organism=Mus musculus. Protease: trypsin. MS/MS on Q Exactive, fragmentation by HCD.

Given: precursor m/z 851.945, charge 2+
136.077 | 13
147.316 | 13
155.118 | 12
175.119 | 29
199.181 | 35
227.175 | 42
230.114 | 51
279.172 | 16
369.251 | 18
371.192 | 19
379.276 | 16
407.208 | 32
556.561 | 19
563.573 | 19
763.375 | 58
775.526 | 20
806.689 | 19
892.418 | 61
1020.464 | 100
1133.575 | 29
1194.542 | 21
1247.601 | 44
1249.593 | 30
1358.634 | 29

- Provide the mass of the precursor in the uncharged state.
  (m/z − 1.00728) × 2 = 1701.875 Da.

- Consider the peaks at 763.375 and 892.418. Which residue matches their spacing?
  The gap equals 129.043 and corresponds to glutamate (E), which has a residue mass of 129.043.

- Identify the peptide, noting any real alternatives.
  ILTQNIQEIQDTMR
Chance of being right: 99%

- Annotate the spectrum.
  175.12 y1, 199.18 a2, 227.18 b2, 230.11 int TQ, 371.19 int IQE, 407.21 y3, 763.38 y6, 892.42 y7, 1247.60 y10, 1358.63 y11-NH3

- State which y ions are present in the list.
  y1, y3, y6, y7 and y10.

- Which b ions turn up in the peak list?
  b2.

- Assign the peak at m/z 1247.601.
  Identity of m/z 1247.601: y10 - the last 10 residues (NIQEIQDTMR), charge 1+.